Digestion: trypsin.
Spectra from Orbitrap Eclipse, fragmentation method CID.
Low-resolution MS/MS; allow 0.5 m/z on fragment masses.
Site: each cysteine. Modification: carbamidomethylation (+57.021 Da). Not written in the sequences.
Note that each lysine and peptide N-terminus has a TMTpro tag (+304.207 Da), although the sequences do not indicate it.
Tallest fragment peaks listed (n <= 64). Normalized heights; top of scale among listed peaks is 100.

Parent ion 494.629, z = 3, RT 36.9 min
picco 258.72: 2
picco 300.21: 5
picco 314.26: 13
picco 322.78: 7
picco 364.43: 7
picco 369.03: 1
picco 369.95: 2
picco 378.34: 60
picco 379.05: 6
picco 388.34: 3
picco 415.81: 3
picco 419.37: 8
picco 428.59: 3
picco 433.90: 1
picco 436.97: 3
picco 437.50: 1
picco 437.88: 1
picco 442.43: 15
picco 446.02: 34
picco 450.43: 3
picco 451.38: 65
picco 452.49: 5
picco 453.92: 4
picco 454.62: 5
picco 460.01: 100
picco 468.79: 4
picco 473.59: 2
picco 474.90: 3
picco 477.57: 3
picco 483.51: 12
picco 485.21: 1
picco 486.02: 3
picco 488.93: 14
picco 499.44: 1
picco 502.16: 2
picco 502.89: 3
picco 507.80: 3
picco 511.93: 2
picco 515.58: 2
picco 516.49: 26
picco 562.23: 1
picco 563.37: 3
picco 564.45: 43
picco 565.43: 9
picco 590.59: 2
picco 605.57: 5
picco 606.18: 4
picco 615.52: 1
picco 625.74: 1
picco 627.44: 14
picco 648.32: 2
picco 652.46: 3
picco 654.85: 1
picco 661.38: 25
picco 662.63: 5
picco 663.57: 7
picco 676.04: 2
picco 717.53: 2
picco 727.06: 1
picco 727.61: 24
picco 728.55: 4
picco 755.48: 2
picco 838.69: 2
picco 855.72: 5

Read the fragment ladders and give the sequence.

The 3+ precursor ion, m/z 494.629, has neutral mass 1480.865 Da.

Starting from water plus a proton (19.018), the y series reads from the C-terminus:
y1 451.38: +432.36 = K(+304.21)
y2 564.45: +113.07 = L/I
y3 727.61: +163.16 = Y
y4 855.72: +128.11 = Q
Delta (MH+ - last y): 626.15 = an unresolved gap

The b ladder begins at 1.007 (a proton) and is read from the N-terminus:
b1 442.43: +441.42 = H with the terminal +304.21
b3 627.44: +185.01 = tentatively A + N, or G + Q, order unknown
b4 755.48: +128.04 = Q
The last b ion falls 708.38 short of MH+ minus water, which corresponds to an unresolved gap

From these steps alone: H[gap 185.01]QYLK. L is written for L/I.

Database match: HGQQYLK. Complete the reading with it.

Gap 185.01 -> GQ (185.080)
Whole peptide: calculated 1480.865 Da, measured 1480.865.

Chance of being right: 99%
Peaks accounted for: 451.38 = y1, 564.45 = y2, 727.61 = y3, 855.72 = y4, 442.43 = b1, 627.44 = b3, 314.26 = b3++, 755.48 = b4, 378.34 = b4++, 460.01 = b5++, 516.49 = b6++, 483.51 = y5-H2O++, 488.93 = prec-H2O+++, 452.49 = y1 isotope, 565.43 = y2 isotope, 728.55 = y3 isotope